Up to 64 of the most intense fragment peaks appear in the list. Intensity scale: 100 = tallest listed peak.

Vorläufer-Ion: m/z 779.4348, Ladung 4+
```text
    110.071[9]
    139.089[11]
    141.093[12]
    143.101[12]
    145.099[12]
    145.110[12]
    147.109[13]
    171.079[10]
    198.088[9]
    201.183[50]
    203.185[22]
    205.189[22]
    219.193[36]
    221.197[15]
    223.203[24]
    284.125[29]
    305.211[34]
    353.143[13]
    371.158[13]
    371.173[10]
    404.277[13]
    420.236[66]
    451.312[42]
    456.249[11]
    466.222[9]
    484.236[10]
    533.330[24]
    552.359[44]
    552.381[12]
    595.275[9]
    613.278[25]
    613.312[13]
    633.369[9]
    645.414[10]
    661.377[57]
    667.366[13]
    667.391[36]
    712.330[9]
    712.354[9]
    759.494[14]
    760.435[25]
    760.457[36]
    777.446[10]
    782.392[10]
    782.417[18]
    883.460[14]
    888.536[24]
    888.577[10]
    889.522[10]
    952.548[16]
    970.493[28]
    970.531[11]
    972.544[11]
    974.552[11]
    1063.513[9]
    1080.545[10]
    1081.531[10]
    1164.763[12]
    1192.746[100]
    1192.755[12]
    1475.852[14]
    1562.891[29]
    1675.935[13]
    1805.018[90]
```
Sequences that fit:
* (itraq8)-DLQVK(itraq8)PGESLEVIQSTDDTK(itraq8), very high, 99%
PTMs: an iTRAQ 8-plex tag on the N-terminus, an iTRAQ 8-plex tag on K5 and an iTRAQ 8-plex tag on K20
Theoretical neutral mass: 3113.7224 Da
Share of listed intensity explained: 49%
Backbone bonds with an ion: 16 of 19
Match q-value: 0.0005
Peak identities:
m/z 284.125: internal PGE
m/z 305.211: tag ion
m/z 420.236: b1
m/z 451.312: y1
m/z 484.236: internal PGESL
m/z 533.330: b2
m/z 552.359: y2
m/z 613.278: internal PGESLE
m/z 645.414: b6^2+
m/z 661.377: b3
m/z 667.391: y3
m/z 760.457: b4
m/z 782.417: y4
m/z 883.460: y5
m/z 952.548: b12^2+
m/z 970.493: y6
m/z 1080.545: y7-H2O
m/z 1081.531: y7-NH3
m/z 1192.755: b5
m/z 1475.852: b8
m/z 1562.891: b9
m/z 1805.018: b11

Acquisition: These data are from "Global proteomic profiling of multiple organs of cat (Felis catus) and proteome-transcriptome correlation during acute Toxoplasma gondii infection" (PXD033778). In terms of species, the sample is from Felis catus. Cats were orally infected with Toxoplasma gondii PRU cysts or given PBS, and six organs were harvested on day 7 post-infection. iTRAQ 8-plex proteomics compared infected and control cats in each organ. Peptides were produced with trypsin as the protease. The experiment used TripleTOF 5600 as its mass spectrometer.